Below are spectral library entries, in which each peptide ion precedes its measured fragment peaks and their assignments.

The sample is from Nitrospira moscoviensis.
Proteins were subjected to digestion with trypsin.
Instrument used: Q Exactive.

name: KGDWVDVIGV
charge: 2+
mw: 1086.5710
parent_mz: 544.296
peak_list:
  84.045: 7
  84.082: 21  # Imm-K-NH3
  86.097: 100  # Imm-L/I
  87.056: 3
  88.040: 3  # Imm-D
  89.061: 3
  101.072: 4
  102.056: 4
  104.054: 3
  109.102: 2
  110.072: 8
  116.072: 2
  118.087: 21  # y1
  120.081: 17
  123.081: 5
  127.076: 4
  129.103: 55
  130.065: 10
  130.087: 3
  133.087: 3
  136.076: 8
  143.119: 4
  147.113: 3
  157.097: 5  # y2-H2O
  157.134: 4
  158.093: 2
  159.092: 7  # Imm-W
  169.098: 3  # b2-NH3
  170.061: 3
  171.113: 5
  173.129: 4
  175.107: 33  # y2
  175.123: 8
  183.114: 3
  183.150: 6
  183.175: 9
  186.125: 3  # b2
  200.105: 2
  201.125: 4
  201.186: 4
  211.109: 3
  211.145: 9
  213.161: 2
  215.103: 2
  226.120: 3
  228.135: 12
  244.131: 2
  277.141: 4
  289.153: 3
  301.151: 4  # b3
  310.213: 4
  327.205: 4
  359.135: 2  # int GDW
  508.266: 2
  558.303: 3  # a5
  586.298: 5  # b5
  595.872: 2
  694.350: 3
  701.324: 10  # b6
  750.426: 3
  767.453: 3
  772.396: 3  # a7
  800.399: 11  # b7
  801.392: 3
Match probability: 0.99

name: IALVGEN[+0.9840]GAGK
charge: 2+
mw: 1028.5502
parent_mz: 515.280
peak_list:
  72.081: 20  # Imm-V
  74.060: 8
  84.045: 11  # Imm-E-H2O
  84.081: 26  # Imm-K-NH3
  86.097: 100  # Imm-L/I
  87.840: 4
  101.071: 11
  102.055: 12  # Imm-E
  104.053: 6
  112.076: 5
  112.087: 6
  127.086: 6
  129.065: 6
  129.102: 31  # y1-H2O
  130.086: 15  # y1-NH3
  136.075: 7
  145.097: 6
  147.112: 24  # y1
  153.570: 4
  155.081: 9
  157.133: 13  # a2
  158.092: 7
  159.076: 9
  169.097: 5
  173.091: 18
  173.128: 10
  175.118: 30
  185.127: 28  # b2
  185.164: 7
  187.143: 4
  197.126: 6
  199.070: 4
  201.085: 7
  201.123: 14
  203.102: 4
  204.134: 8  # y2
  213.158: 4
  218.149: 6
  229.116: 6
  288.203: 5
  289.184: 4
  298.212: 7  # b3
  303.212: 5
  315.693: 4
  332.192: 4  # y4
  353.143: 8
  371.154: 5
  399.150: 4
  401.284: 14
  404.213: 4
  406.238: 4
  412.668: 5
  416.294: 5
  470.312: 4
  482.180: 5
  506.268: 6  # precursor-H2O^2+
  529.378: 10
  633.281: 15  # y7
  658.420: 8
  732.344: 11  # y8
  741.256: 4
  771.450: 5
  836.120: 4
  845.431: 4  # y9
Match probability: 0.95

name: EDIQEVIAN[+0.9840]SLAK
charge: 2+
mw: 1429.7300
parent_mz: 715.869
peak_list:
  117.586: 35
  138.093: 33
  140.150: 32
  148.234: 30
  153.006: 30
  153.316: 33
  209.043: 43
  218.149: 51  # y2
  222.032: 36
  227.066: 59  # b2-H2O
  228.614: 36
  245.076: 100  # b2
  258.107: 49  # int QE
  312.157: 53
  316.153: 35
  322.202: 36
  324.791: 43
  337.876: 36
  340.152: 46  # b3-H2O
  347.187: 33
  357.173: 57  # int DIQ
  386.874: 36
  418.264: 88  # y4
  470.357: 42
  533.289: 69  # y5
  604.322: 73  # y6
  816.474: 49  # y8
  945.521: 63  # y9
  1072.089: 41
  1163.854: 38
  1200.594: 38
  1284.917: 48
Match probability: 0.99